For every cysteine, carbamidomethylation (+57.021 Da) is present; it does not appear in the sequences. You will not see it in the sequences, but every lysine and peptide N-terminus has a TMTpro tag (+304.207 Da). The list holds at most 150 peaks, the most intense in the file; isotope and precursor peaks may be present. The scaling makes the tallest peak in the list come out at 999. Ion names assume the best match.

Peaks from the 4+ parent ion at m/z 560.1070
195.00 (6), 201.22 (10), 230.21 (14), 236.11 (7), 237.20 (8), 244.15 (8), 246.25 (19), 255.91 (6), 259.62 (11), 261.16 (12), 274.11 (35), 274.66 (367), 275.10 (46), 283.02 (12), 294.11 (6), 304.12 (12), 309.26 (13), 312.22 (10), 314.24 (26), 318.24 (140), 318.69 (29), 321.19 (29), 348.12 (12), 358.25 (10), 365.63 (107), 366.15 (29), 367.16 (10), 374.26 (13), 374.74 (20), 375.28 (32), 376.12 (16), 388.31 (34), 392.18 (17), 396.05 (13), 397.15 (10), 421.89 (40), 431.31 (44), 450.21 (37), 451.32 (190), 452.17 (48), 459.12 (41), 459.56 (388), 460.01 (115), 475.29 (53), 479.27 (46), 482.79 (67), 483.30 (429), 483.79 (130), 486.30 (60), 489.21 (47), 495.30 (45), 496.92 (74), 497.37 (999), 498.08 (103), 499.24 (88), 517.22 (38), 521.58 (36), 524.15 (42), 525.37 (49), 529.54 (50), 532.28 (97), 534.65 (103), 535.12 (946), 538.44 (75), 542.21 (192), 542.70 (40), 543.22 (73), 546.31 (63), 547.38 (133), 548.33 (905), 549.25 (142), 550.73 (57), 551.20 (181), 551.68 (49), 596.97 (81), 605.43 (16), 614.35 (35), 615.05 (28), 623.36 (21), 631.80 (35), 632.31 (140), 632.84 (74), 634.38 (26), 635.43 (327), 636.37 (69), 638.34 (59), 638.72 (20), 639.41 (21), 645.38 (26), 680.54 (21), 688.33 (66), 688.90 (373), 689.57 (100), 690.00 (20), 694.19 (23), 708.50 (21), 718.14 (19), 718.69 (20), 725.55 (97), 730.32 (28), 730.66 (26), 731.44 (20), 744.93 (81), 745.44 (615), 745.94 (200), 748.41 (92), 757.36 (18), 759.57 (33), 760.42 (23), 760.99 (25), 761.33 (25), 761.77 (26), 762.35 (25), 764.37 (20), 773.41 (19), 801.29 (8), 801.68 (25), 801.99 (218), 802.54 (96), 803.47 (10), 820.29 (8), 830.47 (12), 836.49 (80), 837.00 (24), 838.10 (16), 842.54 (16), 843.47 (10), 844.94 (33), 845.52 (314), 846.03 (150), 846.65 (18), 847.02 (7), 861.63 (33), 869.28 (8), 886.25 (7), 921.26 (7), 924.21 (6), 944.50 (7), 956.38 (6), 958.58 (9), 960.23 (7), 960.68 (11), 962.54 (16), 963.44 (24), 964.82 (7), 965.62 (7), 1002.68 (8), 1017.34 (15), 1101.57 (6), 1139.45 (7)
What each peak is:
548.33 y2
745.44 b8^2
483.30 b3^2
688.90 b7^2
274.66 y2^2
635.43 y3
845.52 b10^2
801.99 b9^2
451.32 y1
549.25 y2 iso1
632.31 b6^2
318.24 y3^2
532.28 b4^2
748.41 y4
836.49 b10-H2O^2
636.37 y3 iso1
452.17 y1 iso1
861.63 y5
Peptide: DLKPSNILLSPK (secure, 99%)
Calculated mass: 2236.3976 Da; Backbone bonds with an ion: 8 of 11; Neutral mass: 2236.399 Da

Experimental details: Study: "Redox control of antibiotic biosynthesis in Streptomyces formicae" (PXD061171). The sample is from Streptomyces formicae. The sample: material: whole-cell biomass; medium: SFM agar; time: 5 days growth. Digest: trypsin. Fragment spectra were generated by CID and measured on Orbitrap Eclipse. Expect fragment mass errors of up to 0.5 m/z.